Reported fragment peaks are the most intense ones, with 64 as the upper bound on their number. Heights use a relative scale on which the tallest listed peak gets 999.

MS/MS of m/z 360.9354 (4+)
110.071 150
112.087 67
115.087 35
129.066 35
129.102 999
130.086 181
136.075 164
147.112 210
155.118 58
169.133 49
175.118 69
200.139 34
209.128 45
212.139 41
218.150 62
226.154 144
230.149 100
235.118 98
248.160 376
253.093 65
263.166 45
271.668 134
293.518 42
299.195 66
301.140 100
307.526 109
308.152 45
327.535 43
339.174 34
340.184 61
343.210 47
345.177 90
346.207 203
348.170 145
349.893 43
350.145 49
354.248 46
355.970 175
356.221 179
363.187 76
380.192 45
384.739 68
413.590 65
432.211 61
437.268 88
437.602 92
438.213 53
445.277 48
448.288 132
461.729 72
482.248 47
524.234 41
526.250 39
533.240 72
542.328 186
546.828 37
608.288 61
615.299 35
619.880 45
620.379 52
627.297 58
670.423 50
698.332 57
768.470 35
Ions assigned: 110.07 -> imm. H; 129.10 -> y1-H2O; 130.09 -> y1-NH3; 136.08 -> imm. Y; 147.11 -> y1; 209.13 -> b2-NH3; 226.15 -> b2; 230.15 -> y2-H2O; 248.16 -> y2; 308.15 -> b5++; 345.18 -> y3-H2O; 350.15 -> int(PHD); 363.19 -> y3; 432.21 -> b11+++; 438.21 -> y11+++; 482.25 -> y8++; 526.25 -> y4; 608.29 -> y10++; 615.30 -> b5; 627.30 -> y5; 698.33 -> y6
Best match: KPHDHKATYDTK (almost certain)
Calculated monoisotopic mass: 1439.7157 Da | Error: -2.2 ppm | Explained intensity: 49% | Cleavages seen: 10 of 11 | Source protein: E3 ubiquitin-protein ligase RBBP6 (RBBP6, Q7Z6E9) | Position in protein: 1541-1552 | Taxon: Homo sapiens | Neutral mass: 1439.712 Da
Likely interfering peptide: KAGGTKPKKPVGAAK/4 at m/z 360.23, with 200.14 -> b2; 218.15 -> y2; 346.21 -> y4; 445.28 -> y5; 542.33 -> y6; 670.42 -> y7; 768.47 -> b8

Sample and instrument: Sampled organism(s): Homo sapiens. Experimental condition: strain: HEK293T; material: cells. Proteolytic enzyme: trypsin. Fragment ions were generated by HCD.